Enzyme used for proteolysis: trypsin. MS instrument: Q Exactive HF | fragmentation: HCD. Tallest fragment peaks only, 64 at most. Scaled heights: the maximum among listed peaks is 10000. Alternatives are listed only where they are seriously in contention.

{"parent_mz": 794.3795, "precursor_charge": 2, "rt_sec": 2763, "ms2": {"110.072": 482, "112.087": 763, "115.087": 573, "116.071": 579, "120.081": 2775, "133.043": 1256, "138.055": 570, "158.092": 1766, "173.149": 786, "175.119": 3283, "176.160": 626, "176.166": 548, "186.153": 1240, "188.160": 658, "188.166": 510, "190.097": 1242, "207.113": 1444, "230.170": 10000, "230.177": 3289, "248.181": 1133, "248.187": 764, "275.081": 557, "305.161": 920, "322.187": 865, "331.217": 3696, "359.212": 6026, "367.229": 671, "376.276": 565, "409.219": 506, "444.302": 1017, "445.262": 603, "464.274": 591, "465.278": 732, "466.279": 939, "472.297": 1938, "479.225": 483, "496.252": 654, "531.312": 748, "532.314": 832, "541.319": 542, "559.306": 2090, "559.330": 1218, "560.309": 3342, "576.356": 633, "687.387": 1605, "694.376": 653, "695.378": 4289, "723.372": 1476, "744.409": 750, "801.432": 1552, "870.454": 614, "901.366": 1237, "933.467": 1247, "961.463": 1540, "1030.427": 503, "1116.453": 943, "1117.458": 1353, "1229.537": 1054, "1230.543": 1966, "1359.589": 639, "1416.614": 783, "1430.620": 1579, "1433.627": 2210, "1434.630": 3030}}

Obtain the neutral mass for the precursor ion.
Take the m/z, subtract 1.00728, multiply what remains by 2, and you get 1586.744 Da.

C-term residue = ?
Arginine, i.e. R.

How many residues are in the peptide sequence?
Peptide length = 12 residues.

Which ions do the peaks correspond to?
230.170 -> intact tag | 359.212 -> b1 | 331.217 -> a1 | 175.119 -> y1 | 120.081 -> imm F | 472.297 -> b2 | 158.092 -> y1-NH3 | 687.387 -> b4 | 801.432 -> b6 | 961.463 -> b7 | 133.043 -> imm C(cam) | 933.467 -> a7 | 901.366 -> y8 | 559.330 -> b3 | 1229.537 -> y11 | 444.302 -> a2 | 1116.453 -> y10 | 305.161 -> y2-NH3 | 322.187 -> y2 | 112.087 -> imm R-NH3 | 744.409 -> b5 | 496.252 -> y4 | 275.081 -> GGC[+57.0215] internal | 541.319 -> b3-H2O | 409.219 -> y3 | 479.225 -> y4-NH3

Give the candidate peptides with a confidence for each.
- [+229.1629]-ELSQGGC[+57.0215]MSSFR (0.99)

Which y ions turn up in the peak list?
y1, y2, y3, y4, y8, y10 and y11.

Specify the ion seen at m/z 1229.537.
It is y11 at m/z 1229.537: the last 11 residues (LSQGGCMSSFR), charge 1+.

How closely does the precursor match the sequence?
theoretical_mz=794.3765; error=+3.8 ppm.